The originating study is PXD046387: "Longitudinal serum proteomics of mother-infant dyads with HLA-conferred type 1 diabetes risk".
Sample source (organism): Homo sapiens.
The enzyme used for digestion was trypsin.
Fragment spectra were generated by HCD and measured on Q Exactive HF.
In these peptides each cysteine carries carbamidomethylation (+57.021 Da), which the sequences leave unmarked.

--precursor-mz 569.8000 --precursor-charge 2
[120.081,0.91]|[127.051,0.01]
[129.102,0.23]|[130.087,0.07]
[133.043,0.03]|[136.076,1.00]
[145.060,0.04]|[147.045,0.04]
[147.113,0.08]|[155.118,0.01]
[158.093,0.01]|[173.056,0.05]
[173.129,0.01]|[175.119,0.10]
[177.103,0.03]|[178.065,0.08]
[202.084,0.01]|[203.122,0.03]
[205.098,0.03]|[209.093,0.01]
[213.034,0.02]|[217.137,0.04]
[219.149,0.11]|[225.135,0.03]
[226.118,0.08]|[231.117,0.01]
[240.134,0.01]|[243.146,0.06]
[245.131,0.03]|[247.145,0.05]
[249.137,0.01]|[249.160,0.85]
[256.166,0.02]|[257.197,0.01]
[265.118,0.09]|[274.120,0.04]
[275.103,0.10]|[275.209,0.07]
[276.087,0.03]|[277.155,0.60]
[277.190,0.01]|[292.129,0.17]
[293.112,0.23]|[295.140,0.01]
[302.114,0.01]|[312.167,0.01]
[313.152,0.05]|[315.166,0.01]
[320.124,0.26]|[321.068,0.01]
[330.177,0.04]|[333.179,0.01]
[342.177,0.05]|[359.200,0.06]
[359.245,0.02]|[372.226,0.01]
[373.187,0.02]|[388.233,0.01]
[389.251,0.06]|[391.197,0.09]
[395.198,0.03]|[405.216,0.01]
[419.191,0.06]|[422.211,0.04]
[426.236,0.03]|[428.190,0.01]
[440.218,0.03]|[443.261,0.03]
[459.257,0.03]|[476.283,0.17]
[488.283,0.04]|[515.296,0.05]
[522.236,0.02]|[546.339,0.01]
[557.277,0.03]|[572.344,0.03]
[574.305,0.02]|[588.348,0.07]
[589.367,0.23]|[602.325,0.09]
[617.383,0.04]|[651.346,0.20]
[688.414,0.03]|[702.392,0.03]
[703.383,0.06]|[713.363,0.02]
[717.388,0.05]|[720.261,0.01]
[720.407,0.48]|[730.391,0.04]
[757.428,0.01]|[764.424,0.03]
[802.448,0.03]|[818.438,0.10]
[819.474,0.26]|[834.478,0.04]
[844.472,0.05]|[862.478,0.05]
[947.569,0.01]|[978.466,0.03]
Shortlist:
1. N[Deamidated]GFVMLSNKK 0.98
Elemental formula: C50H83N13O15S; Calculated monoisotopic mass: 1137.5852 Da; Precursor mass error: +0.2 ppm; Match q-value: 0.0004; Source protein: Vitamin K-dependent protein S (PROS1, P07225); Protein positions: 188-197; Organism: Homo sapiens; Order taken from the database: N1-G2
Marked peaks: 147.113 is y1 | 275.209 is y2 | 389.251 is y3 | 476.283 is y4 | 589.367 is y5 | 720.407 is y6 | 819.474 is y7 | 173.056 is b2 | 320.124 is b3 | 419.191 is b4 | 129.102 is y1-H2O | 130.087 is y1-NH3 | 257.197 is y2-H2O | 372.226 is y3-NH3 | 459.257 is y4-NH3 | 572.344 is y5-NH3 | 702.392 is y6-H2O | 703.383 is y6-NH3 | 802.448 is y7-NH3 | 302.114 is b3-H2O | 145.060 is a2 | 292.129 is a3 | 391.197 is a4 | 312.167 is internal SNK-H2O | 315.166 is internal LSN | 330.177 is internal SNK | 443.261 is internal LSNK | 120.081 is imm(F)